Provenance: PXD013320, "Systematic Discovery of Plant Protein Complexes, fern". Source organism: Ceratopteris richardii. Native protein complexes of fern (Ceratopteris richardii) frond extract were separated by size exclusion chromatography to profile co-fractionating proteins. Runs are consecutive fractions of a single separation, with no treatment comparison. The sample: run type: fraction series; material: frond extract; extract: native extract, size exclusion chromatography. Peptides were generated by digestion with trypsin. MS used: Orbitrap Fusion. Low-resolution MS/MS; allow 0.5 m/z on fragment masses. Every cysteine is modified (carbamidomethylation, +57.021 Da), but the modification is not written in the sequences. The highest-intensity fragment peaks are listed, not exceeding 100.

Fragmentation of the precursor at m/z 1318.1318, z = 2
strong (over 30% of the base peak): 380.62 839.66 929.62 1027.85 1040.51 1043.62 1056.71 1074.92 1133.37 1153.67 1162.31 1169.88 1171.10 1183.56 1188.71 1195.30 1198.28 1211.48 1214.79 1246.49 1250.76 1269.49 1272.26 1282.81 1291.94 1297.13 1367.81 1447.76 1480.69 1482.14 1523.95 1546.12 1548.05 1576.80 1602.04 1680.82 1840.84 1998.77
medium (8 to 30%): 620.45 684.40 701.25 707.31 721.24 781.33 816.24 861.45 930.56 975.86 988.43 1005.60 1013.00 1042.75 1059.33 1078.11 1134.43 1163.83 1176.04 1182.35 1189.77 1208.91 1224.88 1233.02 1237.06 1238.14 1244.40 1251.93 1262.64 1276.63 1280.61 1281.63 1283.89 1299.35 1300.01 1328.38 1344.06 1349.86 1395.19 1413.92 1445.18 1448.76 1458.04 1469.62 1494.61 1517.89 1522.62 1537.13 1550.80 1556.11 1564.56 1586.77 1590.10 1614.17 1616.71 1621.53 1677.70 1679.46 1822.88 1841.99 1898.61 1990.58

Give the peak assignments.
- 929.62: y7
- 1447.76: y11
- 1576.80: y12
- 1677.70: y13
- 839.66: y13^2+
- 1840.84: y14
- 1998.77: y16
- 1162.31: y19^2+
- 1233.02: y21^2+
- 1282.81: y22^2+
- 1188.71: b12
- 1822.88: y14-H2O
- 620.45: b7-NH3
- 707.31: b8-NH3
- 1448.76: y11 M+1
- 1841.99: y14 M+1

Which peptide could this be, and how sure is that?
AVAAPLNSAYTEEEFLFYLEDSR
Match probability: 99%

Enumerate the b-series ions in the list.
b12.

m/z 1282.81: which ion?
m/z 1282.81 is due to y22^2+, that is, the last 22 residues (VAAPLNSAYTEEEFLFYLEDSR), charge 2+.